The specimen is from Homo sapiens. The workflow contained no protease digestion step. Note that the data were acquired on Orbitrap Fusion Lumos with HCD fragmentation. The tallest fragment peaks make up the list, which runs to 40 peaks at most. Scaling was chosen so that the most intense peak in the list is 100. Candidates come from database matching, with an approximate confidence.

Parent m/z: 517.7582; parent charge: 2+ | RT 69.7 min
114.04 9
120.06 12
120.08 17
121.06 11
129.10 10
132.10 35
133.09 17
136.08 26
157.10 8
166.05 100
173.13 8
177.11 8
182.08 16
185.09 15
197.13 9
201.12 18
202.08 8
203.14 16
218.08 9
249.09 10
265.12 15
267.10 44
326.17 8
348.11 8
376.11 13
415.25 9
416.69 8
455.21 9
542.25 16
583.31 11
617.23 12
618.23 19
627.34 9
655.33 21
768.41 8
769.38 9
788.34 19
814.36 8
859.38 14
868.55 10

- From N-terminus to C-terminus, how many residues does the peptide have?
  It has 9 residues.

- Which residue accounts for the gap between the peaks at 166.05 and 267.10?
  With a residue mass of 101.05, threonine (T) matches the gap of 101.05.

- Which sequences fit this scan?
  1) SPVEELLTM[Oxidation] (firm, 99%)

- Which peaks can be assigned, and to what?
  a2	157.10
y1	166.05
b2	185.09
y2-H2O	249.09
y2	267.10
int. PVE	326.17
int. PVEE	455.21
b5	542.25
a6	627.34
b6	655.33
b7	768.41

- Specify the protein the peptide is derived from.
  Tax1-binding protein 1 (TAX1BP1, Q86VP1), residues 124 to 132.

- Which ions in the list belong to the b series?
  b2, b5, b6 and b7.

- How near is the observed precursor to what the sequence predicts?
  Expected m/z 517.7574; deviation +1.6 ppm.

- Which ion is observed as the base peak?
  m/z 166.05 is labelled y1, which refers to the last residue (M), charge 1+.